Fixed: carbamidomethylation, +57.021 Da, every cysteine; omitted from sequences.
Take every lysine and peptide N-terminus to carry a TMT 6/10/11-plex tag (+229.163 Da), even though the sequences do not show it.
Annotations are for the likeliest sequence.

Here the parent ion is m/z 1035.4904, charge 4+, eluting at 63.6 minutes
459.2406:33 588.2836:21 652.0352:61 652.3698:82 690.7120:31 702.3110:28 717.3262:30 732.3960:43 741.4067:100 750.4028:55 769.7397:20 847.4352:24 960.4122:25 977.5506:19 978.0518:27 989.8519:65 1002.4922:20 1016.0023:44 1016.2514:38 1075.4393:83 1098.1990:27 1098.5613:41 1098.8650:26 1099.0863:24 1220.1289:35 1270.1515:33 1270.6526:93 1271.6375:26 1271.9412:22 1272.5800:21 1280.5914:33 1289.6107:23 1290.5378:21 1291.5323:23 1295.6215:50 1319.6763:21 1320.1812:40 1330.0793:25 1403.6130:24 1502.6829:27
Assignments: 459.2406 is b2; 588.2836 is b3; 652.0352 is y11³⁺; 652.3698 is y11³⁺ 13C; 717.3262 is b4; 732.3960 is y4-H2O; 741.4067 is y9²⁺; 750.4028 is y4; 960.4122 is b6; 977.5506 is y11²⁺; 978.0518 is y11²⁺ 13C; 1075.4393 is b7; 1270.1515 is y17-H3PO4²⁺; 1270.6526 is y17-H3PO4²⁺ 13C; 1280.5914 is b19-H3PO4²⁺; 1290.5378 is b9; 1291.5323 is b9 13C; 1319.6763 is y18-H3PO4²⁺; 1320.1812 is y18-H3PO4²⁺ 13C; 1403.6130 is b10; 1502.6829 is b11
Suggested sequence: NDEENEDSQLVTNEGS[Phospho]DKDASTKDENMK
ID confidence: moderate, 75%
Other contenders: NDEENEDSQLVT[Phospho]NEGSDKDASTKDENMK (very weak, 10%)
Precursor neutral mass: 4137.932 Da

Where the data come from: Sample species: Plasmodium falciparum 3D7. Conditions of this sample: strain: 3D7 DiCre PP7-HA:loxP; material: schizonts (saponin-lysed parasite pellet); medium: RPMI 1640 with Albumax II in human erythrocytes; extract: SMOAC phosphopeptide enrichment, basic reversed-phase fractionation; tmt channels: vehicle (DMSO) vs rapamycin-induced PP7 disruption, 5 each; fraction: fraction 4. Digestion of the proteins employed trypsin. For these measurements the instrument was Orbitrap Eclipse and fragmentation was done by CID.